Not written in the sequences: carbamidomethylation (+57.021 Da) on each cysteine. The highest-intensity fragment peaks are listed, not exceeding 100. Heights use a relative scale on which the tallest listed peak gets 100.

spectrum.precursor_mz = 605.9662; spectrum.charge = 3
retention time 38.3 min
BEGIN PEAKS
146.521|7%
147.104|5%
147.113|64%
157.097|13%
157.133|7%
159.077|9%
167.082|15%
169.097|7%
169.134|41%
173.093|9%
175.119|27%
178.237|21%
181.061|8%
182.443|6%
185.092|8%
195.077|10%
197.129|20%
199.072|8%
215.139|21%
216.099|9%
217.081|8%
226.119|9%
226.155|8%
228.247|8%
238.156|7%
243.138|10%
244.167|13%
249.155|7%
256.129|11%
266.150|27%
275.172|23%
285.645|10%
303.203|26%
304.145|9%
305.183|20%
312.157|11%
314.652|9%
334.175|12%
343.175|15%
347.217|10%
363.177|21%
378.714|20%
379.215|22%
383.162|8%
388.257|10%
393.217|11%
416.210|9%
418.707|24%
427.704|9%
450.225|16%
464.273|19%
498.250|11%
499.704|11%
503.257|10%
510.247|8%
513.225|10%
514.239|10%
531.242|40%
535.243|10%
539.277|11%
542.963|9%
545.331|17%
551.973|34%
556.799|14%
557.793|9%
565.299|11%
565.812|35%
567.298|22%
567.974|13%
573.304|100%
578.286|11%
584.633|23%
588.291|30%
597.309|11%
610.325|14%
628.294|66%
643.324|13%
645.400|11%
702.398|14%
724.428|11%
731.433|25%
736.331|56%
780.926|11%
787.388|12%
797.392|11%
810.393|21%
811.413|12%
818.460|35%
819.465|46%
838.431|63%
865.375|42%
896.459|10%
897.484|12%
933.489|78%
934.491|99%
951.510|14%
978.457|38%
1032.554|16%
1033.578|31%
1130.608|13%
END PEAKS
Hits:
1) DAKTDPPIIEGNMESAK (99%)
Chemical formula: C76H126N20O29S
Explained intensity: 29%
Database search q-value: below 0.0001
Protein match: Contactin-1 (Cntn1, P12960)
Position in protein: 653-669
Taxon: Mus musculus
Neutral mass: 1814.877 Da
Peak assignments:
mz,ion
147.113,y(1)
159.077,a(2)
305.183,y(3)
314.652,b(6)^2
363.177,b(7)^2
416.210,b(4)
513.225,b(5)-H2O
531.242,b(5)
628.294,b(6)
643.324,y(12)^2
736.331,y(7)
838.431,b(8)
865.375,y(8)
934.491,b(9)-NH3
951.510,b(9)
978.457,y(9)

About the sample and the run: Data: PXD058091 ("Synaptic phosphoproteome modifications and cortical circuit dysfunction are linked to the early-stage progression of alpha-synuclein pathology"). Species: Mus musculus. Experimental condition: strain: C57; material: sensorimotor cortex homogenate; treatment: monomeric alpha-synuclein (control); time: 3 months post-injection; extract: phosphopeptide enrichment (PolyMAC). Protein cleavage by trypsin. Run on Orbitrap Fusion Lumos, fragmented with HCD.